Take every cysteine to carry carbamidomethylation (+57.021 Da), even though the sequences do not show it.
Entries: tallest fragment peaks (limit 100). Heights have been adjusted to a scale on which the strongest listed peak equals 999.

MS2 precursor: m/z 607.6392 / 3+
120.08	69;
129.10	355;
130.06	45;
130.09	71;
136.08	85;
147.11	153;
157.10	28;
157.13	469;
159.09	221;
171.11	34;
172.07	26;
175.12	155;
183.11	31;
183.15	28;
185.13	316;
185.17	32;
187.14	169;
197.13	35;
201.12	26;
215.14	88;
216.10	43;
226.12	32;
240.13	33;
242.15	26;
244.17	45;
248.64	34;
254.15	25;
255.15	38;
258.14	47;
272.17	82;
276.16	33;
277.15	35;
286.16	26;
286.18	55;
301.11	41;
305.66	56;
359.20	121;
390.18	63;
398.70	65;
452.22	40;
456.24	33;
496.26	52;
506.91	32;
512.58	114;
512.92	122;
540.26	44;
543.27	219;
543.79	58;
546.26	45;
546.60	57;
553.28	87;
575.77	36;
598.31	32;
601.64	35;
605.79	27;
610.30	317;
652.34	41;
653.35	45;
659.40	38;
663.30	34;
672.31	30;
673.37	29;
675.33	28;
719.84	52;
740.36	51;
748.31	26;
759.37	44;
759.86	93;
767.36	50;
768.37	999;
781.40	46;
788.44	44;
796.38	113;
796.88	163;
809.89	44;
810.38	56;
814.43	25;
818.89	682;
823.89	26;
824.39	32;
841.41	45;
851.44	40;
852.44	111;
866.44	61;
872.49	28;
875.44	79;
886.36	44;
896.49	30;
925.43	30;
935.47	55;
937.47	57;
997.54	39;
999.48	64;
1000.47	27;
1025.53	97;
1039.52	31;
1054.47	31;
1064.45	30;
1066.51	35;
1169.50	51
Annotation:
| m/z | ion |
|---|---|
| 175.12 | y1 +R |
| 272.17 | y2 +P |
| 359.20 | y3 +S |
| 496.26 | y4 +H |
| 248.64 | y4 2+ |
| 553.28 | y5 +G |
| 277.15 | y5 2+ |
| 610.30 | y6 +G |
| 305.66 | y6 2+ |
| 796.38 | y7 +W |
| 398.70 | y7 2+ |
| 925.43 | y8 +E |
| 1054.47 | y9 +E |
| 1169.50 | y10 +D |
| 663.30 | y11 2+ +R |
| 719.84 | y12 2+ +I |
| 768.37 | y13 2+ +P |
| 512.58 | y13 3+ |
| 818.89 | y14 2+ +T |
| 546.26 | y14 3+ |
| 875.44 | y15 2+ +L |
| 185.13 | b2 +AL |
| 286.18 | b3 +T |
| 896.49 | b8 |
| 1025.53 | b9 +E |
| 255.15 | y2-NH3 |
| 390.18 | y7-NH3 2+ |
| 759.37 | y13-H2O 2+ |
| 759.86 | y13-NH3 2+ |
| 809.89 | y14-H2O 2+ |
| 810.38 | y14-NH3 2+ |
| 866.44 | y15-H2O 2+ |
| 157.13 | a2 |
| 997.54 | a9 |
| 601.64 | prec-H2O 3+ |
| 187.14 | internal LT-CO |
| 197.13 | internal LT-H2O |
| 215.14 | internal LT |
| 740.36 | internal PIRDEE |
| 159.09 | imm(W) |
| 512.92 | y13 3+ M+1 |
| 546.60 | y14 3+ M+1 |
Ranked matches:
  ALTPIRDEEWGGHSPR [99%]
PTMs: none; Molecular formula: C79H121N25O25; Precursor mass error: -0.4 ppm; Matched intensity: 64%; Backbone bonds with an ion: 15 of 15; Source protein: Lipolysis-stimulated lipoprotein receptor (LSR, Q86X29); Protein positions: 451-466; Protein's organism: Homo sapiens; Stretches of unproven order: none

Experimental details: Derived from Homo sapiens. Sample details: clinical group: histologically normal; time: fetal; material: gut; extract: basic reversed-phase peptide fractionation; method: basic reversed-phase fractionation, LTQ Orbitrap Elite; fraction: 05. Ions fragmented via HCD.